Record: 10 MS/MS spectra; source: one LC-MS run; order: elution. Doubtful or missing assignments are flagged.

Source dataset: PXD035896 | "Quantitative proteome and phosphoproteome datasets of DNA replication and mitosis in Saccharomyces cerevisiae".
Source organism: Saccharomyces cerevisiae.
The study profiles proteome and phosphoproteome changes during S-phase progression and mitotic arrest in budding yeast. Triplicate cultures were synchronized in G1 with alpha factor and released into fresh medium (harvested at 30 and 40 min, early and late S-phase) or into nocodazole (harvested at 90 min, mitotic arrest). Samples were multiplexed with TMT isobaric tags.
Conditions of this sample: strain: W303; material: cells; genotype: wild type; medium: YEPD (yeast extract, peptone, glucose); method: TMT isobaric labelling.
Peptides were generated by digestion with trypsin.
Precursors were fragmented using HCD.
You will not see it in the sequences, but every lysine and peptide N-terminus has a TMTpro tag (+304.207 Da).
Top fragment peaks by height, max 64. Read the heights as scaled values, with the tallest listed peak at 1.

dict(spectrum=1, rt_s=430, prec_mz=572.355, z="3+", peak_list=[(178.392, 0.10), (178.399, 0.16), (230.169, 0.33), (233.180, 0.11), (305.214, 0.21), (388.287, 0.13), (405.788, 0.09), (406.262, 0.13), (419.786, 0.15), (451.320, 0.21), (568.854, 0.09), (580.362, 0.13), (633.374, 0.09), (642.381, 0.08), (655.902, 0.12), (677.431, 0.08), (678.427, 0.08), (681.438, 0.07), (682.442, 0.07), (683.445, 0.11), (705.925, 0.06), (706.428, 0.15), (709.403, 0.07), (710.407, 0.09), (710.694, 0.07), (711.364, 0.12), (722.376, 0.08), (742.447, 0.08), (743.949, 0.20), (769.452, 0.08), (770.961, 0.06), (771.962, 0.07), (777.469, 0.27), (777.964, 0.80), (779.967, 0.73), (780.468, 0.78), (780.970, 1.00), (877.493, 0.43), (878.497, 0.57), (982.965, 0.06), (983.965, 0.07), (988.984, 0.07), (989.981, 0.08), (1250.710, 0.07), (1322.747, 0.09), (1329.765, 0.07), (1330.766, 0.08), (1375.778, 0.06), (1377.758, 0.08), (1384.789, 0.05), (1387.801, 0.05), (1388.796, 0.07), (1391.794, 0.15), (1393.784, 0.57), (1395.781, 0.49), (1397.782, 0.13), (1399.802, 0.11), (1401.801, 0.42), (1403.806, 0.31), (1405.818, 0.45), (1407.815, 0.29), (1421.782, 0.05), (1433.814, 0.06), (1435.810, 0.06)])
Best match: TKPAEEK (moderate, 75%)
Ions assigned: 451.320 y1 +K, 580.362 y2 +E, 709.403 y3 +E, 877.493 y5 +PA, 406.262 b1 +T, 419.786 b2^2+ +K, 305.214 cleaved tag

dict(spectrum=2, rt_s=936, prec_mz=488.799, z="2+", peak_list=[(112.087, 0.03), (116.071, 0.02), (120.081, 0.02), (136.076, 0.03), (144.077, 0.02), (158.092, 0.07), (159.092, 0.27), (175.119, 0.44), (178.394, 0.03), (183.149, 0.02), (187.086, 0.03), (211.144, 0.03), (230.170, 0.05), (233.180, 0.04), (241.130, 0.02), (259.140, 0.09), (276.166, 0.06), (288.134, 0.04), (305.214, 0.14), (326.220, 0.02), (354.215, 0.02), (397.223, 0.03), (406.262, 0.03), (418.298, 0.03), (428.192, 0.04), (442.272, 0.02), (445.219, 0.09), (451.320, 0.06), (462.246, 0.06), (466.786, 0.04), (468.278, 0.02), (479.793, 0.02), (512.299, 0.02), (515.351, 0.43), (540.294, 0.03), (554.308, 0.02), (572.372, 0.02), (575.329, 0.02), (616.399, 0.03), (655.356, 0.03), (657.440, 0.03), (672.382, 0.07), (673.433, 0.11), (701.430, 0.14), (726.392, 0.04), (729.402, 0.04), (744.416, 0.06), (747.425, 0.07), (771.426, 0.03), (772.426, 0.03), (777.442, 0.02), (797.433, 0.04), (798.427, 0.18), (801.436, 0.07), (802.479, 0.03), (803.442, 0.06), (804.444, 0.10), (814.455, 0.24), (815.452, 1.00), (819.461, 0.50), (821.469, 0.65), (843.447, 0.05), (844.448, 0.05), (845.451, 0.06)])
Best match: none found

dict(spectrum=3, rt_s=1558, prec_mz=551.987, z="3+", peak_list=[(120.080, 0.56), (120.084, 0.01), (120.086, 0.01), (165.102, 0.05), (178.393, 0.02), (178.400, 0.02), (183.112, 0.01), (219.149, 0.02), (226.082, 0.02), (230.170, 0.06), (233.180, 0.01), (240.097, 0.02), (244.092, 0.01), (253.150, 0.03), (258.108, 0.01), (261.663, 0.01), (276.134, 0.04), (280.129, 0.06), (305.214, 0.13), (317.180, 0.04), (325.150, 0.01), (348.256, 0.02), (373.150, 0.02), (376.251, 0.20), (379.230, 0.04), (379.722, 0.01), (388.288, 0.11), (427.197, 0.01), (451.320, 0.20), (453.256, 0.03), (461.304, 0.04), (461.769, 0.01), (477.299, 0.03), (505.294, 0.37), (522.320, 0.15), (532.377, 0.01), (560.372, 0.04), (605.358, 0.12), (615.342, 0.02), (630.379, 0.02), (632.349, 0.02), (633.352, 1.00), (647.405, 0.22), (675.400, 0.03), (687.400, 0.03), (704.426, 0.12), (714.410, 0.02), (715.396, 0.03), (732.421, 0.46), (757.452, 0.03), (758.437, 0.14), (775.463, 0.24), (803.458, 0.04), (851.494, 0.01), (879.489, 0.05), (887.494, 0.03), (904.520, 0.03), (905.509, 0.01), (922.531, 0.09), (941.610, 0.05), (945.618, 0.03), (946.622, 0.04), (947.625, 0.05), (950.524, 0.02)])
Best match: unknown

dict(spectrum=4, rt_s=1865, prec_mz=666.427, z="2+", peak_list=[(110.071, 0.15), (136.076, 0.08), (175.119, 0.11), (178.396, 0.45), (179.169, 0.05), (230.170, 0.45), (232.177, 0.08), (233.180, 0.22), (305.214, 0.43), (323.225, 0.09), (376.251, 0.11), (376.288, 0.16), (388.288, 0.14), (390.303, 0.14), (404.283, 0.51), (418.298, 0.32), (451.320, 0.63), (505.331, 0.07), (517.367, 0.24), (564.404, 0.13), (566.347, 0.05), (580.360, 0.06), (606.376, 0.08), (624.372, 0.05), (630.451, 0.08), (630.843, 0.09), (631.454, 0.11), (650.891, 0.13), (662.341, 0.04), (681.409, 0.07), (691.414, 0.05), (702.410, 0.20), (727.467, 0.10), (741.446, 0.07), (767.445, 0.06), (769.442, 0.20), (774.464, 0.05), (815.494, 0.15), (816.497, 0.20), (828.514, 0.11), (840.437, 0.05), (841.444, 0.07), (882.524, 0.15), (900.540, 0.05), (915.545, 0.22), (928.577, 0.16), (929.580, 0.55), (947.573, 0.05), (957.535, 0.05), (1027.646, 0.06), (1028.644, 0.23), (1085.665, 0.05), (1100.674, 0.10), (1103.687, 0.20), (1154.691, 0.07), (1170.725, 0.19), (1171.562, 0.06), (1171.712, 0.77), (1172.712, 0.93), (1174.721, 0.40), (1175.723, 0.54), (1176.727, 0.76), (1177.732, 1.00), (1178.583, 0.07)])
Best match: no reliable match

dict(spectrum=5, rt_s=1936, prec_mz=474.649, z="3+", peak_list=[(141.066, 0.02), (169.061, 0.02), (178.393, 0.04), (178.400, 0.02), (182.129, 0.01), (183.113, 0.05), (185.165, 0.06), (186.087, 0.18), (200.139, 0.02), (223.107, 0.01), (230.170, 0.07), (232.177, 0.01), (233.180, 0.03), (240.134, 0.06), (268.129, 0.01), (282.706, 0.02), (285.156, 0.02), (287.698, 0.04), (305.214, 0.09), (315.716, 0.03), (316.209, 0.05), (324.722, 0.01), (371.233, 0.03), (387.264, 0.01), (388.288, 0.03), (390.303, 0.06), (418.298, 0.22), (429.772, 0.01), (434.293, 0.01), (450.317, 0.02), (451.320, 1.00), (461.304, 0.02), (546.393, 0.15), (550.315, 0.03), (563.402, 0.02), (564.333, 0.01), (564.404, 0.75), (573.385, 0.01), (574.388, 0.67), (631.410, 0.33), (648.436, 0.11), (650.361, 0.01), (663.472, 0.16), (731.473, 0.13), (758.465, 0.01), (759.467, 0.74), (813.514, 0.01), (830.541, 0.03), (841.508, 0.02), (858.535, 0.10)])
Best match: unassigned

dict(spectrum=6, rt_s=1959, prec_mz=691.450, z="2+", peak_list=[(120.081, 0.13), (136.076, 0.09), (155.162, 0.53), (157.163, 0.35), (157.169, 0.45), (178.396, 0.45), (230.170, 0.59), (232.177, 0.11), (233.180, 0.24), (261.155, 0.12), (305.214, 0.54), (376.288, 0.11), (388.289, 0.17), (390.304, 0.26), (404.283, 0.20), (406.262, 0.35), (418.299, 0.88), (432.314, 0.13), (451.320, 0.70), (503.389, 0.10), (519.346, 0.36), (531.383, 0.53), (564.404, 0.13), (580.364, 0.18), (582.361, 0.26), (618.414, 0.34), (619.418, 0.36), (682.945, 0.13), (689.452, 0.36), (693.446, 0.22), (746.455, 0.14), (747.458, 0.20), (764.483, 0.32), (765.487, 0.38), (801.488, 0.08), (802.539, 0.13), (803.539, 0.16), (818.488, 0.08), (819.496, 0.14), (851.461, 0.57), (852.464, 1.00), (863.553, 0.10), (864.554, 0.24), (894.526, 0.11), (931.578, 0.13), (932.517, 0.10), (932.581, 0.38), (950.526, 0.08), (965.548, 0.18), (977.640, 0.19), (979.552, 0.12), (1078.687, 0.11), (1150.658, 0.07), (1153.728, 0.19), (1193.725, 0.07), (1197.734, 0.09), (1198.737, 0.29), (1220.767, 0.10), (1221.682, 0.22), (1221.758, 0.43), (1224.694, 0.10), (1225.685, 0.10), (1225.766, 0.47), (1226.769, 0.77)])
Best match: TLVALEK (high, 90%)
Ions assigned: 451.320 y1 +K, 580.364 y2 +E, 693.446 y3 +L, 764.483 y4 +A, 863.553 y5 +V, 406.262 b1 +T, 519.346 b2 +L, 618.414 b3 +V, 689.452 b4 +A, 802.539 b5 +L, 931.578 b6 +E, 747.458 y4-NH3, 305.214 cleaved tag

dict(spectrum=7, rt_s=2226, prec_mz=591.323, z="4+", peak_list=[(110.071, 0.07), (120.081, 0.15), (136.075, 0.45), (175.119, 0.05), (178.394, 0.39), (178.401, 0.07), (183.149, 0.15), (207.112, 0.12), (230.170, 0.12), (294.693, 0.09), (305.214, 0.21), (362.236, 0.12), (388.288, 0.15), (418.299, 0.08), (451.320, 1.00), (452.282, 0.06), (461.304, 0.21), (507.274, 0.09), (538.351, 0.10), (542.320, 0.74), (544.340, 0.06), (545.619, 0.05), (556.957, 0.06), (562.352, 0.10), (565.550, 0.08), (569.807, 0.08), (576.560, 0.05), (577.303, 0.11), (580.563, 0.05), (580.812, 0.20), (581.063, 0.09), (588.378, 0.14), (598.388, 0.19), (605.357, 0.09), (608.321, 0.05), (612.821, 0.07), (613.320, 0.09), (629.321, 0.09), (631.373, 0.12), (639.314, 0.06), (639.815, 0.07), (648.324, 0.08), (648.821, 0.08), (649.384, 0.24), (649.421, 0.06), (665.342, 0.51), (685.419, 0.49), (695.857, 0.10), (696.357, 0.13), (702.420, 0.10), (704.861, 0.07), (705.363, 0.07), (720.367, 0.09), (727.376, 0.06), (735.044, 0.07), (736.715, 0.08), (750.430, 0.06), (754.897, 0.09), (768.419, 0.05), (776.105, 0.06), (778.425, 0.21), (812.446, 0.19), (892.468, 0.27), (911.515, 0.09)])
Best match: SDTGINPISSSNTVSFK (high, 95%)
Ions assigned: 451.320 y1 +K, 598.388 y2 +F, 685.419 y3 +S, 507.274 b2 +SD, 608.321 b3 +T, 665.342 b4 +G, 778.425 b5 +I, 892.468 b6 +N, 750.430 a5, 120.081 immonium F, 305.214 cleaved tag

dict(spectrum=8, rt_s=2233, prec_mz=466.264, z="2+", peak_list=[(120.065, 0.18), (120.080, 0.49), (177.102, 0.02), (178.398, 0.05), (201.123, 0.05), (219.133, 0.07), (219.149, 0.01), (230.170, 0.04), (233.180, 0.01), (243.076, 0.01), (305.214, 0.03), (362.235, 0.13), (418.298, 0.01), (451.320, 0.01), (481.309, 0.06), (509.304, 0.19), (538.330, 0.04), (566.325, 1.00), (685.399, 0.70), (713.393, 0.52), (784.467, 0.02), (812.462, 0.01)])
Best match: no reliable match

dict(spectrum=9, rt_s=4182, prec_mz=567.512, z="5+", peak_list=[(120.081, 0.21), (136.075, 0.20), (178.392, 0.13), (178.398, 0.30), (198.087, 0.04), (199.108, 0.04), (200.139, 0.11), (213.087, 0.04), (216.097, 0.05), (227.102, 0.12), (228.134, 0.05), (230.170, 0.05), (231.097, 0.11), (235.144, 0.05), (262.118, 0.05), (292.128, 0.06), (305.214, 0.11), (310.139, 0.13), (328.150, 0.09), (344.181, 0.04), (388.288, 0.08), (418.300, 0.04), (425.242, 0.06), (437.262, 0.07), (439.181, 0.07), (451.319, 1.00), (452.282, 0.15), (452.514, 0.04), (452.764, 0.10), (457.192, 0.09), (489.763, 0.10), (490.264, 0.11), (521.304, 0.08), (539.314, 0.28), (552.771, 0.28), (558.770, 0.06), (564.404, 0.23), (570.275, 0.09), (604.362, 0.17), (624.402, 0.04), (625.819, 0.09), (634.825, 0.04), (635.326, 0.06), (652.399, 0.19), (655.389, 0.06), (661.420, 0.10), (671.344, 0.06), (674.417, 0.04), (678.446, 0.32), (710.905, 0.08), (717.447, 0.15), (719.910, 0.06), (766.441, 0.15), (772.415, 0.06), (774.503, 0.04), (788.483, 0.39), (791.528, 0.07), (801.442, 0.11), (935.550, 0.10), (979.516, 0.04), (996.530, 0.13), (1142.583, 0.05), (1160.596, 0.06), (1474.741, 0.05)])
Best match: unidentified

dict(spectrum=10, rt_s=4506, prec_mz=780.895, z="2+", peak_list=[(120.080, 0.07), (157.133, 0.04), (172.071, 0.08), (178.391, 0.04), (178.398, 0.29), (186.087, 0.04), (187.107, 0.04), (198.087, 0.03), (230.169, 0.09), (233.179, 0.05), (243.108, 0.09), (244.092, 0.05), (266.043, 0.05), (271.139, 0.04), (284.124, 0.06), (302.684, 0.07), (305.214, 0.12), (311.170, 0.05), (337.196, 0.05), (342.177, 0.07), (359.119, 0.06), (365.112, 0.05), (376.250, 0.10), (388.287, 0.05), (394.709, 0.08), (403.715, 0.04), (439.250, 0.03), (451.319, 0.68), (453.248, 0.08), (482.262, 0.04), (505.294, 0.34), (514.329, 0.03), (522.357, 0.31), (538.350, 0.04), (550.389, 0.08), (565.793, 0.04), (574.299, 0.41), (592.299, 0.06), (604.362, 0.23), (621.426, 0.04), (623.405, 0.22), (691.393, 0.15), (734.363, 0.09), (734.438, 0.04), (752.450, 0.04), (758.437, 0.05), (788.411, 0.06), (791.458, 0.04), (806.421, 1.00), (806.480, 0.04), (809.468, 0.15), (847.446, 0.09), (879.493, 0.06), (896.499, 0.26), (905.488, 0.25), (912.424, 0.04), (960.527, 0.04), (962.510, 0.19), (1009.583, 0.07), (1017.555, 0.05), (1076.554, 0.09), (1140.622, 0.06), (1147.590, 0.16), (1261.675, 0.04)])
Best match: unidentified